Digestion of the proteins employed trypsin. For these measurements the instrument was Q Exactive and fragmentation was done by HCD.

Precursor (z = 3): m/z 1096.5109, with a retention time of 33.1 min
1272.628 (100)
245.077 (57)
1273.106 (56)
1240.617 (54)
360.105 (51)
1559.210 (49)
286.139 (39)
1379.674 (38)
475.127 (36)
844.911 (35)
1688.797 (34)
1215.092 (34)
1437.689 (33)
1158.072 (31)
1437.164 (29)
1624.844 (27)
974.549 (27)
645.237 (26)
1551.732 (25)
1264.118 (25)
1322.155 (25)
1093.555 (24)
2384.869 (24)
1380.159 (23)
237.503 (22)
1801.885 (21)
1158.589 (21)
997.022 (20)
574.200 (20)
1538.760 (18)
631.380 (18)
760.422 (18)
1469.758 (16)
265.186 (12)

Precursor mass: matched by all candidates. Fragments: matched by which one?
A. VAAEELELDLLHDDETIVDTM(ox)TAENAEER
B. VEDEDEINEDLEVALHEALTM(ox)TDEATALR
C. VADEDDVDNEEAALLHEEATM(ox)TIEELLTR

Answer C: VADEDDVDNEEAALLHEEATM(ox)TIEELLTR. Ion types: b and y; matched: 1 for A, 1 for B and 17 for C.

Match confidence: 0.99
Assignments: 245.08 [internal DE] | 286.14 [b3] | 360.11 [internal DED] | 475.13 [internal DEDD] | 631.38 [y5] | 645.24 [b6] | 760.42 [y6] | 844.91 [y14++] | 974.55 [y8] | 1093.56 [y19++] | 1158.07 [y20++] | 1215.09 [y21++] | 1240.62 [y22-CH4SO++] | 1264.12 [y22-NH3++] | 1272.63 [y22++] | 1322.16 [y23++] | 1379.67 [y24++] | 1437.16 [y25++] | 1551.73 [y13] | 1559.21 [y27++] | 1688.80 [y14] | 1801.89 [y15]